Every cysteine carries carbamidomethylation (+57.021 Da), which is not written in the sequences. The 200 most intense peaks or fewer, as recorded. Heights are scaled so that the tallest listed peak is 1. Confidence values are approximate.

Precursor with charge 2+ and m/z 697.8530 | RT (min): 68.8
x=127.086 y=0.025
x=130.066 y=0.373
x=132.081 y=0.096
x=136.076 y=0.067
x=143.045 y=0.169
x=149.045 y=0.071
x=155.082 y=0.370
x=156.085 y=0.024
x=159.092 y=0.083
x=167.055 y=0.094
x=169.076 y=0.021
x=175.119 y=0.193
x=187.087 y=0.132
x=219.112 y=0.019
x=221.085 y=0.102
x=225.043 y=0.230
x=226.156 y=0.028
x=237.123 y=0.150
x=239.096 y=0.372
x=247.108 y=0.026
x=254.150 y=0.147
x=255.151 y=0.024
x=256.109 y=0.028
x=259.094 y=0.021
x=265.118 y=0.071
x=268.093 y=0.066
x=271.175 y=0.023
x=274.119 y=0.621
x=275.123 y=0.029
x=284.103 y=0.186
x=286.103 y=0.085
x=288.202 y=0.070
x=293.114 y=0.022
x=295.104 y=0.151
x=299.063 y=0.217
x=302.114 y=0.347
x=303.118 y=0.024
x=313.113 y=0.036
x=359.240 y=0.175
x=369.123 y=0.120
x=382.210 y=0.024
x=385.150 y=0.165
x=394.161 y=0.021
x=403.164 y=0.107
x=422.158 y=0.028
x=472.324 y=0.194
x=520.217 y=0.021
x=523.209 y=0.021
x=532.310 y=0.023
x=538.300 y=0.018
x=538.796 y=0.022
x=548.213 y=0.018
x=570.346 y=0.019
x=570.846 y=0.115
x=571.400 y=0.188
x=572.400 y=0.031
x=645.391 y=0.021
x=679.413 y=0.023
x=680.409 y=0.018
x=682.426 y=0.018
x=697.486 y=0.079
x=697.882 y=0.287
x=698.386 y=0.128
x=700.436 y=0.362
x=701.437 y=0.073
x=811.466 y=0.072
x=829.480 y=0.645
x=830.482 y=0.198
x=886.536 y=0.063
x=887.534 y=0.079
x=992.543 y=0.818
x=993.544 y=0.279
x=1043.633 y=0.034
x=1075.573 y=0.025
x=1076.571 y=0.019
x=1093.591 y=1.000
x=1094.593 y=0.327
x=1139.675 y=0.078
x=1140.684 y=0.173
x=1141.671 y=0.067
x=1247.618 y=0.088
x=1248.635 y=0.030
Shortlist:
  DWTYEEVLALR, 99%
Precursor error: +2.6 ppm
Explained intensity: 58%
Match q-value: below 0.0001
Protein: Glutamate--cysteine ligase (BruAb2_0469, Q578P3)
Protein positions: 360-370
Precursor neutral mass: 1393.691 Da
Order taken from the database: D1-W2, E6-V7
Identified fragments:
- 1093.591: y9
- 992.543: y8
- 829.480: y7
- 274.119: a2
- 700.436: y6
- 302.114: b2
- 1094.593: y9 iso1
- 993.544: y8 iso1
- 830.482: y7 iso1
- 472.324: y4
- 175.119: y1
- 284.103: b2-H2O
- 359.240: y3
- 385.150: b3-H2O
- 237.123: TY-CO internal
- 403.164: b3
- 159.092: Imm-W
- 701.437: y6 iso1
- 811.466: y7-H2O
- 265.118: TY internal
- 288.202: y2
- 136.076: Imm-Y
- 275.123: a2 iso1
- 422.158: YEE internal
- 247.108: TY-H2O internal
- 1075.573: y9-H2O
- 303.118: b2 iso1
- 271.175: y2-NH3
- 293.114: YE internal
- 259.094: EE internal
- 394.161: TYE internal
- 1076.571: y9-H2O iso1
- 548.213: b4-H2O
- 682.426: y6-H2O

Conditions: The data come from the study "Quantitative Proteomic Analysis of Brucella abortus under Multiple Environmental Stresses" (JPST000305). Origin (species): Brucella abortus. Brucella abortus was exposed for 3 h to seven single stresses (serum, nutrient starvation, acid/heat/salt/osmotic, peroxide/nitric oxide, oxygen deficiency, iron limitation, polymyxin B) and a combined multi-stress, then compared with a control grown in tryptic soy broth. Label-free proteomics quantified the proteome changes, with two biological and two technical replicates per condition. Sample details: strain: 104-M; material: cells. enzyme=trypsin. Recorded on Q Exactive.